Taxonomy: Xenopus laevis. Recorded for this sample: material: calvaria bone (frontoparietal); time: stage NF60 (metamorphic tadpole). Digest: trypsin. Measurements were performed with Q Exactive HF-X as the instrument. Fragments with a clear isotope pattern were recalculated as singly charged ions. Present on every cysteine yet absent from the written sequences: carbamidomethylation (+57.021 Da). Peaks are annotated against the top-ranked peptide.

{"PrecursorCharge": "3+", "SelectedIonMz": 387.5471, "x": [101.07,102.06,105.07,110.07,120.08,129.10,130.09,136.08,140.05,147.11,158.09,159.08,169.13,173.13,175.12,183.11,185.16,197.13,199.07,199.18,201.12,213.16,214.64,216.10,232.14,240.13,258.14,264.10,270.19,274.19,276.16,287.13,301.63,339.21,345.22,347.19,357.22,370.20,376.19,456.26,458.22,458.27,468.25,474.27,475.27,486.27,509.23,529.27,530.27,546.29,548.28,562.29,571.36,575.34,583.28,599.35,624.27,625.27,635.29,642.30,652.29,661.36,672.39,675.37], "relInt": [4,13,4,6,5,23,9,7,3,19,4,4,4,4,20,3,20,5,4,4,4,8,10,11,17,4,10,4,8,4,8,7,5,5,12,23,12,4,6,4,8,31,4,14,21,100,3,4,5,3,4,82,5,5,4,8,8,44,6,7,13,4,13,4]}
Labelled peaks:
147.11: y1 +K
276.16: y2 +E
347.19: y3 +A
675.37: y6 +ISQ
270.19: b2 +RL
357.22: b3 +S
486.27: b4 +E
599.35: b5 +I
129.10: y1-18
130.09: y1-17
258.14: y2-18
458.22: y4-17
339.21: b3-18
468.25: b4-18
458.27: a4
571.36: a5
173.13: internal LS-28
183.11: internal LS-18
201.12: internal LS
216.10: internal SQ
287.13: internal SQA
101.07: imm. Q
102.06: imm. E
Peptide: RLSEISQAEK
Confidence: firm
Alternative assignments: none close
Theoretical neutral mass: 1159.6197 Da | Bonds covered: 7 of 9 | Protein match: Vitamin K-dependent protein C (XELAEV_18029874mg, A0A974HI22) | Organism: Xenopus laevis | Residues the ladder does not order: R1-L2, S6-Q7